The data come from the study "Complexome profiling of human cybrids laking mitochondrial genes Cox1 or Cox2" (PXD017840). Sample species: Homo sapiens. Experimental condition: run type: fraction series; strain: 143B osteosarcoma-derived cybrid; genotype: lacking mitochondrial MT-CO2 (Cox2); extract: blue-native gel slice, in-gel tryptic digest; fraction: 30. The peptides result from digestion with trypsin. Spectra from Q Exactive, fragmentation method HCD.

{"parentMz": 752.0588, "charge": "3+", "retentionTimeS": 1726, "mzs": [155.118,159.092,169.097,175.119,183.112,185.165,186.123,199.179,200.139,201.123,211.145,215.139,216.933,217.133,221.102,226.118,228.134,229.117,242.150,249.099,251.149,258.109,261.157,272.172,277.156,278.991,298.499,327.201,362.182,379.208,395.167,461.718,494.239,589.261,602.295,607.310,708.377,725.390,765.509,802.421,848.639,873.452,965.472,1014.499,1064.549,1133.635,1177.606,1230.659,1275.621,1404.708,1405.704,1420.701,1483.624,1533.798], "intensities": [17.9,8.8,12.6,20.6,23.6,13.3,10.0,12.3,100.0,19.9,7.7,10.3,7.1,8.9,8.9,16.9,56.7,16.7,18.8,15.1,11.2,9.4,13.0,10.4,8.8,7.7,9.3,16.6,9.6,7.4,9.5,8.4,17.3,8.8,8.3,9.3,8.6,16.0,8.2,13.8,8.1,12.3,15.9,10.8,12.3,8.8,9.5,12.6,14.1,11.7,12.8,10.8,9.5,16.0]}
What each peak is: 200.139 is a2; 228.134 is b2; 261.157 is y2; 327.201 is b3; 379.208 is internal-QHI; 395.167 is internal-EQH; 873.452 is b14++; 965.472 is y7; 1064.549 is y8; 1275.621 is y10-NH3; 1420.701 is y11; 1533.798 is y12
Match: NLVEQHIQDIVVH[+57.0215]YTFNK (confidence 0.35)
Observed mass: 2253.155 Da